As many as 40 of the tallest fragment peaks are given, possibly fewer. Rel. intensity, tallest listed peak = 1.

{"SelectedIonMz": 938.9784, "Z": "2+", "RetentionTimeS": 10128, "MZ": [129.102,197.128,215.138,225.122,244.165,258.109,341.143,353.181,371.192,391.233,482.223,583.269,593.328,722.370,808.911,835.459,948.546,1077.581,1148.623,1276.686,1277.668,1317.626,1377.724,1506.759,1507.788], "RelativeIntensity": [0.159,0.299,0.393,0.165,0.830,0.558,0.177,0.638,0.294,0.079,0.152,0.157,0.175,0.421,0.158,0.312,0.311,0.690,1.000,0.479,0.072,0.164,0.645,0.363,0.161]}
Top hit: EIQETQAELIETTFPK, probability 0.99
Monoisotopic mass: 1875.9466 Da
Matched intensity: 90%
Backbone bonds with an ion: 11 of 15
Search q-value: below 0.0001
Residues whose order the peaks leave open: E1-Q3, P15-K16
Peak annotations: 244.17 y2, 391.23 y3, 593.33 y5, 722.37 y6, 835.46 y7, 948.55 y8, 1077.58 y9, 1148.62 y10, 1276.69 y11, 1377.72 y12, 1506.76 y13, 371.19 b3, 129.10 y1-H2O, 808.91 y14-H2O++, 225.12 b2-H2O, 353.18 b3-H2O, 482.22 b4-H2O, 583.27 b5-H2O, 215.14 a2, 258.11 int(QE)

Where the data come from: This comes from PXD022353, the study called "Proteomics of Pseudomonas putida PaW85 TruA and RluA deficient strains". The sample was sourced from Pseudomonas putida KT2440. The sample: strain: PaW85 (KT2440 isogenic); material: whole cells; genotype: truA deletion; medium: M9 glucose + casamino acids; time: mid-log phase. Proteolytic enzyme: trypsin. MS/MS acquired on LTQ Orbitrap XL.